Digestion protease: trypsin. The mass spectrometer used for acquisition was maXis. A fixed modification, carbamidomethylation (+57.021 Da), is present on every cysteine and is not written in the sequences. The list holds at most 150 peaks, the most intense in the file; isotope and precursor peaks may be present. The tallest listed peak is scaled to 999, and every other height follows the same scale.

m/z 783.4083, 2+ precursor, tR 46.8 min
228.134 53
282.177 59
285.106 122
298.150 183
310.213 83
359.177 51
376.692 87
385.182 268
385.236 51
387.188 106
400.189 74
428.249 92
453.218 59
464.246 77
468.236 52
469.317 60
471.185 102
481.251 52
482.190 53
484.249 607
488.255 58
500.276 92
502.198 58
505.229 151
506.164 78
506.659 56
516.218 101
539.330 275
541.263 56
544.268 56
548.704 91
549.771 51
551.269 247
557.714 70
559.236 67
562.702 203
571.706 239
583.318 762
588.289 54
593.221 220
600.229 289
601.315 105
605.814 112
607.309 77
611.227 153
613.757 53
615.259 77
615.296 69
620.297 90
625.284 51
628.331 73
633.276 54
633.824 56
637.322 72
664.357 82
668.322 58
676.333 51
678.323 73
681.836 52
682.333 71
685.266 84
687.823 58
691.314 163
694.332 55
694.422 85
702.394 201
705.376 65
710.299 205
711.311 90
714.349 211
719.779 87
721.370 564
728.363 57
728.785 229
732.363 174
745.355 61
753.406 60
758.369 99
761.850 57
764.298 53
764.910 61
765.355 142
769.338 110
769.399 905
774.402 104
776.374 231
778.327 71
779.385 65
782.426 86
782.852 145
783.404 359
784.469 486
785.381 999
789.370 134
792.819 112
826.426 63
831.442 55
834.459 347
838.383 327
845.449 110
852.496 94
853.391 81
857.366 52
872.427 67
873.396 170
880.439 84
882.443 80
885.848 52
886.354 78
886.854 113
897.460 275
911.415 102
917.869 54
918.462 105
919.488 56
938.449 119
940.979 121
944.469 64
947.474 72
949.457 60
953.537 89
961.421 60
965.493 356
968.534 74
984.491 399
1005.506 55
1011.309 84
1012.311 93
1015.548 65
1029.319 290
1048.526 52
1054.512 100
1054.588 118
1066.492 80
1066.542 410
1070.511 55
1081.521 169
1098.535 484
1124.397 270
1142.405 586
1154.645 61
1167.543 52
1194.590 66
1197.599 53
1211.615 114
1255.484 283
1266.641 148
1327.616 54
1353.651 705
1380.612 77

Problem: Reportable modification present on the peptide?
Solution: None to report.

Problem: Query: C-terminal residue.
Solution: The residue is lysine (K).

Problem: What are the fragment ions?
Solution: 551.269 y5; 664.357 y6 +L; 721.370 y7 +G; 834.459 y8 +I; 965.493 y9 +M; 1066.542 y10 +T; 1266.641 y12 +AE; 633.824 y12++; 1353.651 y13 +S; 500.276 b5; 601.315 b6 +T; 732.363 b7 +M; 845.449 b8 +I; 1015.548 b10 +GL; 947.474 y9-H2O; 1048.526 y10-H2O; 668.322 y13-H2O++; 282.177 b3-H2O; 583.318 b6-H2O; 714.349 b7-H2O; 774.402 prec-H2O++; 387.188 VSAE internal

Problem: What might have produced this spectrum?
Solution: IVSAETMIGLSESTK [0.99]

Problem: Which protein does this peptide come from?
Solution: Vesicle-fusing ATPase (NSF, Q9M0Y8), residues 561 to 575 (other genes whose proteins hold it: 2).

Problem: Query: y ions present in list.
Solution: y5, y6, y7, y8, y9, y10, y12 and y13.

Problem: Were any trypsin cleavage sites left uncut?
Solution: None.

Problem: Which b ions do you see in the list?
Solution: b5, b6, b7, b8 and b10.